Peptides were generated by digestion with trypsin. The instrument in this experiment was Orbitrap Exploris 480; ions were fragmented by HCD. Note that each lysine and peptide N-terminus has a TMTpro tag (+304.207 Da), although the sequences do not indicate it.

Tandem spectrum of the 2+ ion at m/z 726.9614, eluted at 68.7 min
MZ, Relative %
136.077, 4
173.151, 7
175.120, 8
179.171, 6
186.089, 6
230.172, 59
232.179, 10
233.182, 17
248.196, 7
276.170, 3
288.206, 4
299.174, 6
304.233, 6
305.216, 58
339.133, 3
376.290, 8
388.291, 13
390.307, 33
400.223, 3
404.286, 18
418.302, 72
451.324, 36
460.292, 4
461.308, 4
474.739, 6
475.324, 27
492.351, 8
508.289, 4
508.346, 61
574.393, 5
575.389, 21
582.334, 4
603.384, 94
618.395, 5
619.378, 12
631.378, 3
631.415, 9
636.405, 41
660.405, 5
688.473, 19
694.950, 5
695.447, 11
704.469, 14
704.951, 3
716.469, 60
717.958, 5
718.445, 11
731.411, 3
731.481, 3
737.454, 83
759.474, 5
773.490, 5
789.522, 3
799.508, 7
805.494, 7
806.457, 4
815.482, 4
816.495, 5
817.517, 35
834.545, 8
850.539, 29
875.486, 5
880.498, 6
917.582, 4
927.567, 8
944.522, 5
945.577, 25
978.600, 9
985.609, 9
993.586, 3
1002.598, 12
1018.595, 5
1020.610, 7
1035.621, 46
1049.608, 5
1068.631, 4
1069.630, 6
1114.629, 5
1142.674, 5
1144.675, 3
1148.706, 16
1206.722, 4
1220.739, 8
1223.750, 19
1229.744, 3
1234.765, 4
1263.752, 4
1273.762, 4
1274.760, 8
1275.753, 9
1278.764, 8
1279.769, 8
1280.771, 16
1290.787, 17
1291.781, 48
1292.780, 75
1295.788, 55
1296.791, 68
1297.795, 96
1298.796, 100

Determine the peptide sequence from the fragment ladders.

The precursor m/z of 726.9614 at charge 2+ translates to a neutral mass of 1451.908 Da.

y ions read from the C-terminal end; the starting point is water plus a proton (19.018):
y1 451.324: +432.306 = K(+304.21)
y2 508.346: +57.022 = G
y3 636.405: +128.059 = Q
y4 737.454: +101.049 = T
y5 850.539: +113.085 = L/I
y6 978.600: +128.061 = Q
y7 1035.621: +57.021 = G
From the last y ion to the whole peptide (MH+): 417.29 = L/I with the terminal +304.21

b series read N-terminus first; origin at a proton (1.007):
b1 418.302: +417.295 = L/I with the terminal +304.21
b2 475.324: +57.022 = G
b3 603.384: +128.060 = Q
b4 716.469: +113.085 = L/I
b5 817.517: +101.048 = T
b6 945.577: +128.060 = Q
b7 1002.598: +57.021 = G
Gap from the last b ion to MH+ - H2O: 432.31 = K(+304.21)

The peptide comes out as LGQITQGK, calculated mass 1451.896 Da. The masses do not tell L from I, so that choice is not read from the ladders.

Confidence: 0.99
Peak annotations: b3 at 603.384, y4 at 737.454, b1 at 418.302, y2 at 508.346, b4 at 716.469, intact tag at 305.216, y7 at 1035.621, y3 at 636.405, y1 at 451.324, b5 at 817.517, a1 at 390.307, y5 at 850.539, b2 at 475.324, b6 at 945.577, a3 at 575.389, a4 at 688.473, b7 at 1002.598, y3-NH3 at 619.378, precursor-NH3++ at 718.445, y6 at 978.600, b6-H2O at 927.567, b5-H2O at 799.508, int. GQI at 299.174, int. GQ at 186.089, precursor-H2O++ at 717.958, y7-NH3 at 1018.595, y3-H2O at 618.395, a6 at 917.582, a5 at 789.522, int. GQIT at 400.223